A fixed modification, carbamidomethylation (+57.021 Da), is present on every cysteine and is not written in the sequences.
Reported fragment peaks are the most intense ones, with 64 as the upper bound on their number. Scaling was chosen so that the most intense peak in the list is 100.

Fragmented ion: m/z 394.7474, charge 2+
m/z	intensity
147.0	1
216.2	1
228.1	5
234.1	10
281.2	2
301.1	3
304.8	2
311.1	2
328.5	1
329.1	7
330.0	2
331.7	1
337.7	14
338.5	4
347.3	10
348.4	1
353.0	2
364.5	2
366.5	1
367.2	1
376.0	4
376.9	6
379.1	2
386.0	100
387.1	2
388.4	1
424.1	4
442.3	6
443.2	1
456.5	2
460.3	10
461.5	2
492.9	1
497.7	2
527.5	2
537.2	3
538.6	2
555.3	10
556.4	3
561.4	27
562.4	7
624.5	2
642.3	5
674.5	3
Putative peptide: GGLTILSK
Chance of being right: 99%
Mods: none
Molecular formula: C35H65N9O11
Theoretical neutral mass: 787.4804 Da
Error: -0.1 ppm
Matched intensity: 78%
Bonds covered: 6 of 7
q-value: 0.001
From protein: 60S ribosomal protein L28 (LEL_09125, A0A168CWV0)
Explained peaks: {"prec-18^2": 386.0, "y5": 561.4, "y6^2": 337.7, "b6": 555.3, "y2": 234.1, "y3": 347.3, "y4": 460.3, "y5+i": 562.4, "b4": 329.1, "b7": 642.3, "b3": 228.1, "b6-18": 537.2, "b6+i": 556.4, "y6": 674.5, "a4": 301.1}

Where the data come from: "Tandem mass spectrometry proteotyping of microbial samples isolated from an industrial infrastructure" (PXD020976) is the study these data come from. Enzyme used for proteolysis: trypsin. Spectrometer: LTQ Orbitrap. Fragments were measured at unit resolution, so match them within 0.5 m/z.